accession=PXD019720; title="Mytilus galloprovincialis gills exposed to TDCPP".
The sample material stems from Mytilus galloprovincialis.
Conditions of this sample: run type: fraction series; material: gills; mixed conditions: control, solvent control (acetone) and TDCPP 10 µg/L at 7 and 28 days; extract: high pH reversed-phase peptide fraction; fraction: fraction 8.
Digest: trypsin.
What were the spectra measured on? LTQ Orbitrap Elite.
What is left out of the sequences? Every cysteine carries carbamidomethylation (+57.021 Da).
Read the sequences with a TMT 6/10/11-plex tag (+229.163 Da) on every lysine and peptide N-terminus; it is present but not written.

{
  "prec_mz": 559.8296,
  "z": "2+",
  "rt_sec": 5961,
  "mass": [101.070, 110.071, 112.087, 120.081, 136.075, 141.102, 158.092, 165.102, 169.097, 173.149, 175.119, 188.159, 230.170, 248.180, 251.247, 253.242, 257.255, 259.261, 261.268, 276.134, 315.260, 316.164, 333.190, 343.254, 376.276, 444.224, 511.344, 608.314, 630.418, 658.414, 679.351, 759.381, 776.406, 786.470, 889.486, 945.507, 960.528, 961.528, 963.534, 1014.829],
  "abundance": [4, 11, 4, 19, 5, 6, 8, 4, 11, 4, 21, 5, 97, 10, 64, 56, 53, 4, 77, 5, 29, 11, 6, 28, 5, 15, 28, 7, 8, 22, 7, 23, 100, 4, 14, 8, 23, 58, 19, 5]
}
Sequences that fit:
#1 LPAFQSAR: 0.99
PTMs: only the fixed ones
Calculated mass: 1117.6447 Da
Mass error: -0.0 ppm
Matched intensity: 50%
Bond coverage: 6 of 7
Species: Mytilus galloprovincialis
Measured neutral mass: 1117.645 Da
Residues whose order the peaks leave open: S6-A7
Fragment annotation: 101.070 (imm Q); 112.087 (imm R-NH3); 120.081 (imm F); 158.092 (y1-NH3); 175.119 (y1); 230.170 (tag ion); 315.260 (a1); 316.164 (y3-NH3); 333.190 (y3); 343.254 (b1); 444.224 (y4-NH3); 511.344 (b3); 608.314 (y5); 630.418 (a4); 658.414 (b4); 679.351 (y6); 759.381 (y7-NH3); 776.406 (y7); 786.470 (b5)